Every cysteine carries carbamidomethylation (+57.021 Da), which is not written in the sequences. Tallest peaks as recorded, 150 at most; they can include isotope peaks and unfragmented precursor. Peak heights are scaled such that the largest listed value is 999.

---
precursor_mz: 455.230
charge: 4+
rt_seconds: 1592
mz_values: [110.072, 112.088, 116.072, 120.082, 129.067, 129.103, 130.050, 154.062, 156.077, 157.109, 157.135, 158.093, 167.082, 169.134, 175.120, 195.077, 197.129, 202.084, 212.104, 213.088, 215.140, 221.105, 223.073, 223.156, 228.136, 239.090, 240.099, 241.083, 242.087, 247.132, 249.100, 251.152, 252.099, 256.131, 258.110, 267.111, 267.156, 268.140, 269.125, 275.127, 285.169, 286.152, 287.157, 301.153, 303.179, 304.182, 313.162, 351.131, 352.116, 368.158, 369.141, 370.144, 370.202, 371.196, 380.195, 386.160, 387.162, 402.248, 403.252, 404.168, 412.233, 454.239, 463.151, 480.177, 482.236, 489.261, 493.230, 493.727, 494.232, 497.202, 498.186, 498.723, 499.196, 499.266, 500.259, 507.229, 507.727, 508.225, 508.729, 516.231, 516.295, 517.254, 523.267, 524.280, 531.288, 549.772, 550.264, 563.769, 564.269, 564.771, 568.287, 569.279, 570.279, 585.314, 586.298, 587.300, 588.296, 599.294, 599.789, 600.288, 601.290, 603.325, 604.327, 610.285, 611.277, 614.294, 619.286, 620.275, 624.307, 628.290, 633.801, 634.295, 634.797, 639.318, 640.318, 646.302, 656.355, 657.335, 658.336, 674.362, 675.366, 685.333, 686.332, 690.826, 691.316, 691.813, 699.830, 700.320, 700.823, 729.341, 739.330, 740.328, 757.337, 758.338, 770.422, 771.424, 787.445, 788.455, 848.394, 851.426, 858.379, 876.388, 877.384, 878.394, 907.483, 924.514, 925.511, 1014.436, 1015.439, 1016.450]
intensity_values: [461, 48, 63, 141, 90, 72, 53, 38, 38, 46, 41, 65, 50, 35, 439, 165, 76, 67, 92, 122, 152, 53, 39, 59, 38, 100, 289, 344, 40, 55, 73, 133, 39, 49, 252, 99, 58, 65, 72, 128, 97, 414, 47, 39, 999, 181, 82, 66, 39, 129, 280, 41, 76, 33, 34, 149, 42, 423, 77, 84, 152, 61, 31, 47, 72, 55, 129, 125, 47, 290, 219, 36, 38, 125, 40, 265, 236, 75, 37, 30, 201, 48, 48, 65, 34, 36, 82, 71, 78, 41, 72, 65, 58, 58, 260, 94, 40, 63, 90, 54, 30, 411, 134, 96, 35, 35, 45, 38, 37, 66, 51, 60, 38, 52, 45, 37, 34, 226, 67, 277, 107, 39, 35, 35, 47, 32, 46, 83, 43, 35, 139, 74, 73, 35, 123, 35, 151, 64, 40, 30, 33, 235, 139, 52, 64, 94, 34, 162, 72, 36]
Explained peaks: y1 +R 175.120; y2 +Q 303.179; y3 +V 402.248; y4 +N 516.295; y5 +S 603.325; y6 +A 674.362; y7 +L 787.445; y8 +H 924.514; y9++ +H 531.288; b2 +QE 258.110; b5 +QEI 628.290; b6 +E 757.337; b8++ +HH 516.231; y1-H2O 157.109; y1-NH3 158.093; y2-H2O 285.169; y2-NH3 286.152; y4-NH3 499.266; y5-H2O 585.314; y5-NH3 586.298; y6-H2O 656.355; y6-NH3 657.335; y7-NH3 770.422; y8-NH3 907.483; b2-H2O 240.099; b2-NH3 241.083; b3-H2O 368.158; b3-NH3 369.141; b4-H2O 497.202; b4-NH3 498.186; b5-H2O 610.285; b5-NH3 611.277; b6-H2O 739.330; b7-H2O 876.388; b8-NH3 1014.436; b8-H2O++ 507.229; b9-H2O++ 563.769; b9-NH3++ 564.269; b10-H2O++ 599.294; b10-NH3++ 599.789; b12-H2O++ 699.830; b12-NH3++ 700.320; a6 729.341; internal-SN 202.084; internal-HL-CO 223.156; internal-VQ 228.136; internal-HH-CO 247.132; internal-EH-H2O 249.100; internal-HL 251.152; internal-EH 267.111; internal-HH 275.127; internal-SNV 301.153; internal-QEI 371.196; internal-IEH 380.195; internal-EHH-H2O 386.160; internal-EHH 404.168; internal-IEHH 517.254; immonium H 110.072; immonium R-NH3 112.088; b2-NH3 isotope 242.087; y2-NH3 isotope 287.157; y2 isotope 304.182; b3-NH3 isotope 370.144; internal-EHH-H2O isotope 387.162; y3 isotope 403.252; b8-H2O++ isotope 507.727; b8-H2O++ 2nd isotope 508.225; b8-H2O++ 3rd isotope 508.729; b9-NH3++ isotope 564.771; y5-NH3 isotope 587.300; b10-NH3++ isotope 600.288; y5 isotope 604.327; y6-NH3 isotope 658.336; y6 isotope 675.366; b12-NH3++ isotope 700.823; b6-H2O isotope 740.328; b6 isotope 758.338; y7-NH3 isotope 771.424; y7 isotope 788.455; b7-H2O isotope 877.384; b7-H2O 2nd isotope 878.394; y8 isotope 925.511; b8-NH3 isotope 1015.439; b8-NH3 2nd isotope 1016.450
Possible peptides:
  QEQEIEHHLASNVQR: 0.99
Formula: C75H120N26O27; Source protein: Coiled-coil domain-containing protein 50 (CCDC50, Q8IVM0); Protein's organism: Homo sapiens; Measured neutral mass: 1816.891 Da; Order not fixed by the main ion series: Q1-E2, Q3-I5

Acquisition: The specimen is from Homo sapiens. Fragmentation technique: HCD.